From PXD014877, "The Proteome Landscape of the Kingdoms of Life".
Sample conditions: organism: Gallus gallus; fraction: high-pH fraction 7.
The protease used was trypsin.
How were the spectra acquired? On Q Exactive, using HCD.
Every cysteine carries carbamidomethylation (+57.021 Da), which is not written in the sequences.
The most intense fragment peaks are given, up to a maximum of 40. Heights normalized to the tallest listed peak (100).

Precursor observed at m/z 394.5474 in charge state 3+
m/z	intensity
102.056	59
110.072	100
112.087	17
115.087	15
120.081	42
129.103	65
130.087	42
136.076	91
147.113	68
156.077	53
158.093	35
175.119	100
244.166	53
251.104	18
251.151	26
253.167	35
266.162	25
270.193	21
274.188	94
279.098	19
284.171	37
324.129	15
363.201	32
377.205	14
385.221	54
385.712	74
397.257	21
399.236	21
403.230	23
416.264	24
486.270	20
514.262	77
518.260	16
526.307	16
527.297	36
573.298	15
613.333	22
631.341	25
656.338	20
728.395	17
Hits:
* LREQEELHK (0.99)
Calculated mass: 1180.6200 Da
Bond coverage: 7 of 8
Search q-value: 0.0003
Marked peaks: 147.11 y1, 284.17 y2, 397.26 y3, 270.19 b2, 399.24 b3, 527.30 b4, 656.34 b5, 518.26 b8²⁺, 129.10 y1-H2O, 130.09 y1-NH3, 266.16 y2-H2O, 253.17 b2-NH3, 102.06 imm. E, 110.07 imm. H, 112.09 imm. R-NH3